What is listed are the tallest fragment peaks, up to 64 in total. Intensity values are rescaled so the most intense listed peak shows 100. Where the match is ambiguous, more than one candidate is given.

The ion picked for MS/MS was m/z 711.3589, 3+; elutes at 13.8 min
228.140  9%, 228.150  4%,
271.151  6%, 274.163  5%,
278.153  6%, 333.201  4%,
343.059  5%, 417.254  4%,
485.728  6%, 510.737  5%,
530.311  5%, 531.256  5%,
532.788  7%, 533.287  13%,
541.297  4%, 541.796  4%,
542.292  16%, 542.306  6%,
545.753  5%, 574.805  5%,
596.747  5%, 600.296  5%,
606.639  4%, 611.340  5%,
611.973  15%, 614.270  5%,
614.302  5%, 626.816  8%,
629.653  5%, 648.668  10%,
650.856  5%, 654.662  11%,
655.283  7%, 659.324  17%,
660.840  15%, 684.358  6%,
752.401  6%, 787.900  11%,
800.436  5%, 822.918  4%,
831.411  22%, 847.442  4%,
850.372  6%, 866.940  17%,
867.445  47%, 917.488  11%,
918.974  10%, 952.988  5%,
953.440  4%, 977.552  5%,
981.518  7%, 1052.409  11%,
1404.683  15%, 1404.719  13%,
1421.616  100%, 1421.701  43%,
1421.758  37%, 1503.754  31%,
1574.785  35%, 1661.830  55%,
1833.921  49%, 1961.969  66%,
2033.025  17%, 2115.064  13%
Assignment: VAGATASASAESGPKVSEDKNR
Match confidence: 0.90
Next best: none close
PTMs: none | Monoisotopic mass: 2131.0505 Da | Precursor mass error: +2.0 ppm | Matched intensity: 39% | Bond coverage: 10 of 21 | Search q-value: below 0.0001 | Observed mass: 2131.055 Da | Stretches of unproven order: S9-K15, V16-D19, K20-R22
Peak assignments: 1961.969 y20, 1661.830 y16, 1833.921 y18, 1574.785 y15, 1503.754 y14, 831.411 y16²⁺, 866.940 y17²⁺, 2033.025 y21, 654.662 y20³⁺, 787.900 y15²⁺, 228.140 b3, 684.358 b16-NH3²⁺, 952.988 y19²⁺, 600.296 y11-NH3²⁺, 822.918 y16-NH3²⁺, 847.442 y7, 417.254 y3

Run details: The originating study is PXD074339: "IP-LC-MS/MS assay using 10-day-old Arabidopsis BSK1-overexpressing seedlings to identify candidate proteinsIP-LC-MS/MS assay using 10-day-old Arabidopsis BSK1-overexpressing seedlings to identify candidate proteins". The biological source of the sample is Arabidopsis thaliana. The sample: material: seedlings; time: 10 days; extract: anti-GFP immunoprecipitation. Proteolytic enzyme: trypsin. Instrument: timsTOF Pro (fragmentation by CID).